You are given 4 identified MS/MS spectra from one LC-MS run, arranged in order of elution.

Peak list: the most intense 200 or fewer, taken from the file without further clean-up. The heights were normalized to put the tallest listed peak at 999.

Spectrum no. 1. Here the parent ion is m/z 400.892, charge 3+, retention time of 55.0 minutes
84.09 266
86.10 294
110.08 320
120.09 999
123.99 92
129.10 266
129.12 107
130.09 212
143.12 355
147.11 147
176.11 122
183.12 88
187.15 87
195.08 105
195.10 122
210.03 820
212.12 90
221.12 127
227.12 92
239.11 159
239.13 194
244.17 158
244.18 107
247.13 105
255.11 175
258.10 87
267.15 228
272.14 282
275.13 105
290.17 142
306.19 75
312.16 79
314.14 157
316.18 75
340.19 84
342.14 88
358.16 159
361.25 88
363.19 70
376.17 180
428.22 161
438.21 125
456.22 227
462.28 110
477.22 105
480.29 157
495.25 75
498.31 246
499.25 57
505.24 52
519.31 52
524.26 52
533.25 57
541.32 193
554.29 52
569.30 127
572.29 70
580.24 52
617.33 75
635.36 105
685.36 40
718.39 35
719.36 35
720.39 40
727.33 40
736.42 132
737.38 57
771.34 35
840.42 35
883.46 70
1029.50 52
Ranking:
1. AVFFTHHTLK, probability 90%
Identified fragments: y1 = 147.11, y3 = 361.25, y4 = 498.31, y5 = 635.36, y6 = 736.42, y7 = 883.46, b7 = 840.42, y4-H2O = 480.29, y6-H2O = 718.39

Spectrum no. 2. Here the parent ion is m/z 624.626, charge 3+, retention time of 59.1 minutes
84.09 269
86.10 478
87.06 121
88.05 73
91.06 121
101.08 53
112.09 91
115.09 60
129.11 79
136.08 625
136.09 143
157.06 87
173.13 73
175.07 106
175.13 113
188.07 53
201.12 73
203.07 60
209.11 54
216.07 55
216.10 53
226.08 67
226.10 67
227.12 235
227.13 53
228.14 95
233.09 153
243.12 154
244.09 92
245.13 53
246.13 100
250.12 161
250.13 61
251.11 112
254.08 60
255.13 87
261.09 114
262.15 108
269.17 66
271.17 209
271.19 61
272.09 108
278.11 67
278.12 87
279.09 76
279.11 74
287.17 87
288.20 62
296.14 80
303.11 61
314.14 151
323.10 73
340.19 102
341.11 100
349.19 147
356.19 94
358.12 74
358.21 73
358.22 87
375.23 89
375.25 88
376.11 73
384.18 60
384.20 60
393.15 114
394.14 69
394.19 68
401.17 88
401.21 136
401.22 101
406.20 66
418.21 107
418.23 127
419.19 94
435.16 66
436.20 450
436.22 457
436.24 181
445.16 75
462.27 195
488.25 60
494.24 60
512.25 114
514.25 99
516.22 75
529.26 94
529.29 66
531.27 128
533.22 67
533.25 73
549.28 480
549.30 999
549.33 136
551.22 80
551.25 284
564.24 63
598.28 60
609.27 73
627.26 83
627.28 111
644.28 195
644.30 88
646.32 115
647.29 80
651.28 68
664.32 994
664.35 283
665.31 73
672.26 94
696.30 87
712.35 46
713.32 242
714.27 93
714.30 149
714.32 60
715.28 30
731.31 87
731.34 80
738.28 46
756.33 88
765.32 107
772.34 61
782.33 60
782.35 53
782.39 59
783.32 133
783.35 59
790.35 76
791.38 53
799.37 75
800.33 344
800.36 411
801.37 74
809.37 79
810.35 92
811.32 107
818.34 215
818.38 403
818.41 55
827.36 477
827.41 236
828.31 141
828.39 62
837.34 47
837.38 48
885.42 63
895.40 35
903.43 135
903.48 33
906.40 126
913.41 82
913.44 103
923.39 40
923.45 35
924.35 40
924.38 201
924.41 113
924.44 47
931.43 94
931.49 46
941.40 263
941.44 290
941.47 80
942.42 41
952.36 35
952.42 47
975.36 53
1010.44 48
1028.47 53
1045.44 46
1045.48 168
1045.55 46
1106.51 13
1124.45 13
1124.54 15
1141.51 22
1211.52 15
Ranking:
1. KGTNQDSSINYDSSSRL, probability 99%
Identified fragments: y2 = 288.20, y3 = 375.23, y4 = 462.27, y5 = 549.30, y6 = 664.32, y8 = 941.44, b3 = 287.17, b4 = 401.21, b6 = 644.30, b7 = 731.34, b8 = 818.38, b9 = 931.43, b10 = 1045.48, y2-NH3 = 271.17, y3-NH3 = 358.21, y6-H2O = 646.32, y6-NH3 = 647.29, y7-H2O = 809.37, y7-NH3 = 810.35, y8-NH3 = 924.41, y10-NH3 = 1124.54, b3-H2O = 269.17, b4-NH3 = 384.18, b5-NH3 = 512.25, b6-NH3 = 627.28, b6-NH3²⁺ = 314.14, b7-H2O = 713.32, b7-NH3 = 714.30, b8-H2O = 800.36, b8-NH3²⁺ = 401.17, b9-H2O = 913.44, b10-NH3 = 1028.47, b10-H2O²⁺ = 514.25, SSSR internal = 418.21, imm(Y) = 136.08, b7-H2O 13C = 714.32

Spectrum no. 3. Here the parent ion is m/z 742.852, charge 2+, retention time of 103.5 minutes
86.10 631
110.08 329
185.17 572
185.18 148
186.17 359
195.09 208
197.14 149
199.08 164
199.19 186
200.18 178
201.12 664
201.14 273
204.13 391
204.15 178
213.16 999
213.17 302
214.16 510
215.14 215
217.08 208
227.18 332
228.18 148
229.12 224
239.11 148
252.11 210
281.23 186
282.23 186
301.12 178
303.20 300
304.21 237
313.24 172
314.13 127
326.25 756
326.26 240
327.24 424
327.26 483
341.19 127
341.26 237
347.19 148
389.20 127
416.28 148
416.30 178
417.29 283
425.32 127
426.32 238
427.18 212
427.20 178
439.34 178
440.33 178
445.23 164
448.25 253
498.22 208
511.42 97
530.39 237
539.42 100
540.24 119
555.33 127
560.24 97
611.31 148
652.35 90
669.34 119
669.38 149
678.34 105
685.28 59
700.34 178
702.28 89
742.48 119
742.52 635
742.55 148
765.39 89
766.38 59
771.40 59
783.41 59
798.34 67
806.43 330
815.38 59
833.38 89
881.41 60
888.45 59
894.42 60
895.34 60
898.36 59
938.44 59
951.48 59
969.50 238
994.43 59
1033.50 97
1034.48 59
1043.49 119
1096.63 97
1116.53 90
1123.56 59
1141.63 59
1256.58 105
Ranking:
1. DIDTAYHNLTHGK, probability 99%
Identified fragments: y2 = 204.13, y3 = 341.19, y5 = 555.33, y6 = 669.38, y7 = 806.43, y8 = 969.50, y11 = 1256.58, b2 = 229.12, b9 = 1043.49, y6-NH3 = 652.35, y8-H2O = 951.48, y10-H2O = 1123.56, b4-H2O = 427.18, b5-H2O = 498.22, b7-H2O = 798.34, a2 = 201.12

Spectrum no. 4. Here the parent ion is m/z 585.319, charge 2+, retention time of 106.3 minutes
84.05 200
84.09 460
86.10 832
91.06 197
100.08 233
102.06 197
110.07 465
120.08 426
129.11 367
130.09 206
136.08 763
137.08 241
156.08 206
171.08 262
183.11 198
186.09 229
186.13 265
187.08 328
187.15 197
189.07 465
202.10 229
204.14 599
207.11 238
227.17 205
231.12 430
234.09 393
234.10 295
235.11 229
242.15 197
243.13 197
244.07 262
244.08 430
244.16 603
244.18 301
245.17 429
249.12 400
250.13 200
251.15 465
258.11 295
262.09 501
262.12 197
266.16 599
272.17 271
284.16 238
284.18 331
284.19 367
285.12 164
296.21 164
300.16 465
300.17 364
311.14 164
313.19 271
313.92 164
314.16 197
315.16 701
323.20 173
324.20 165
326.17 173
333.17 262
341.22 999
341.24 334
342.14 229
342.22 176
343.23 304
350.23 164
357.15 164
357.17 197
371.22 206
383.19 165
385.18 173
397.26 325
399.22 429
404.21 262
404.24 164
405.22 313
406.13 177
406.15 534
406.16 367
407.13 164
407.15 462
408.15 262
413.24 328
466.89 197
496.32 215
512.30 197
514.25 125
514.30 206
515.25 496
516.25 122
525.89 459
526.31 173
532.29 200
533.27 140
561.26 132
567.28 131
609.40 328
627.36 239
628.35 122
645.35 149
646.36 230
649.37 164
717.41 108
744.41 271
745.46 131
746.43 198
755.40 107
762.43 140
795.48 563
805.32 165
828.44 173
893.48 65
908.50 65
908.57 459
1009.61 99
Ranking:
1. C[+57.0215]TLGEIVIHK, probability 90%
Identified fragments: y2 = 284.18, y3 = 397.26, y4 = 496.32, y5 = 609.40, y7 = 795.48, y8 = 908.57, y9 = 1009.61, b2 = 262.09, y2-H2O = 266.16, b3-H2O = 357.17, a2 = 234.09, imm(H) = 110.07

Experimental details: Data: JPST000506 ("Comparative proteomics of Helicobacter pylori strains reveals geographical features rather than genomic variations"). The proteins underwent trypsin digestion.